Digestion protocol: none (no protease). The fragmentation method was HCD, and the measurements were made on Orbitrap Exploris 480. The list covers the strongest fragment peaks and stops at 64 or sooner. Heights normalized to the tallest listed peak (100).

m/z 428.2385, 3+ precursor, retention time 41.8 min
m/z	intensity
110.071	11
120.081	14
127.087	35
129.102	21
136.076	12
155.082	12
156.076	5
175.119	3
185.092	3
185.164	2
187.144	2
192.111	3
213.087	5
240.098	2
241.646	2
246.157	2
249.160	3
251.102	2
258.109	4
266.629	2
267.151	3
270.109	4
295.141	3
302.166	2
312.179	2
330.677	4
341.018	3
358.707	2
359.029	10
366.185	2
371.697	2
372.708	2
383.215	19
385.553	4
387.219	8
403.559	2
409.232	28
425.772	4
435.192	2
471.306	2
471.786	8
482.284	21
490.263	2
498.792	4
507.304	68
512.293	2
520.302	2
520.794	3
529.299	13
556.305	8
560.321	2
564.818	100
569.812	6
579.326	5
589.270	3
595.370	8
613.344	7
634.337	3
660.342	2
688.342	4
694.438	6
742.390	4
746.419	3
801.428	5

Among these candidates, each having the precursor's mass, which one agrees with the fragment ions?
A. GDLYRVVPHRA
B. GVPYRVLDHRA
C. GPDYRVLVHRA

Option: C; peptide: GPDYRVLVHRA.

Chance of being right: 99%
Peak labels: {"246.157": "y2", "383.215": "y3", "192.111": "y3++", "482.284": "y4", "241.646": "y4++", "595.370": "y5", "694.438": "y6", "425.772": "y7++", "507.304": "y8++", "564.818": "y9++", "613.344": "y10++", "409.232": "y10+++", "155.082": "b2", "270.109": "b3", "589.270": "b5", "295.141": "b5++", "688.342": "b6", "801.428": "b7", "366.185": "y3-NH3", "498.792": "y8-NH3++", "556.305": "y9-NH3++", "127.087": "a2", "660.342": "a6", "185.092": "internal PD-CO", "213.087": "internal PD", "110.071": "immonium H", "136.076": "immonium Y"}